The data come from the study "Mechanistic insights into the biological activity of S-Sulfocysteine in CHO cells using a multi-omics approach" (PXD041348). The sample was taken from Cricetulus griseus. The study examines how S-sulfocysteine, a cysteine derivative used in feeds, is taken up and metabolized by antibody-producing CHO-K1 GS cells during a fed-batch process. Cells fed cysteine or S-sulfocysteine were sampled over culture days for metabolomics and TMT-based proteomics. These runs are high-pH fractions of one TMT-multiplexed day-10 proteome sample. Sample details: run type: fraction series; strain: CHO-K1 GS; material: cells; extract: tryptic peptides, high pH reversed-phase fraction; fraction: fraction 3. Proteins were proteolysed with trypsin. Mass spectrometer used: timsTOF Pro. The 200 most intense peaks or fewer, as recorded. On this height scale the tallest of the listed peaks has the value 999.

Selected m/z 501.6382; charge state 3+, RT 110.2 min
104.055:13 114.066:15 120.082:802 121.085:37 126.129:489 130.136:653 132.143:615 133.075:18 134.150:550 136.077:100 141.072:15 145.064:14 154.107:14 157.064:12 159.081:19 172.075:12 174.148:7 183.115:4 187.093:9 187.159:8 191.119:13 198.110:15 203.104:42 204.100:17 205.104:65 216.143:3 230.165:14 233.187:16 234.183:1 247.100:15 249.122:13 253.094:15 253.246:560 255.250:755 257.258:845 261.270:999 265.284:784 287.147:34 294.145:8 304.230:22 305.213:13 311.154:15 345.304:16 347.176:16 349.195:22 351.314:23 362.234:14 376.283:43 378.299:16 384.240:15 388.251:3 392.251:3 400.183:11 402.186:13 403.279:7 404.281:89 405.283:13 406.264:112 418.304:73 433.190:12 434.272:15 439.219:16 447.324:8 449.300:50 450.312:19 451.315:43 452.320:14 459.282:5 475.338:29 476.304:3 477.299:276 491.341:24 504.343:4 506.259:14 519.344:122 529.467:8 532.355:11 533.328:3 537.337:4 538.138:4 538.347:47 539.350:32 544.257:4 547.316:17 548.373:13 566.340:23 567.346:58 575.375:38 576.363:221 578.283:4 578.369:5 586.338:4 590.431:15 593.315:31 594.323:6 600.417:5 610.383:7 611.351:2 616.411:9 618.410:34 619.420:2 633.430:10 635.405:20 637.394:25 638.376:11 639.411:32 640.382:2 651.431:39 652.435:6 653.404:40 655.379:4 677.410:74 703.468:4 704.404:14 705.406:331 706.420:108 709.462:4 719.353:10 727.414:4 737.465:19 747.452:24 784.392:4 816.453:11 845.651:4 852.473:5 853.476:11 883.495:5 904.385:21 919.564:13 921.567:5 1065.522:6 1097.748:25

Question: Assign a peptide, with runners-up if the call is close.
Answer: (tmtpro)-TAVEFLSK(tmtpro) 0.99

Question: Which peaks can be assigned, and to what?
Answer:
120.082: imm(F)
121.085: imm(F) iso1
126.129: tag reporter
130.136: tag reporter
132.143: tag reporter
134.150: tag reporter
305.213: tag ion
406.264: b1
449.300: a2
451.315: y1
452.320: y1 iso1
459.282: b2-H2O
477.299: b2
538.347: y2
539.350: y2 iso1
548.373: a3
576.363: b3
651.431: y3
652.435: y3 iso1
677.410: a4
705.406: b4
852.473: b5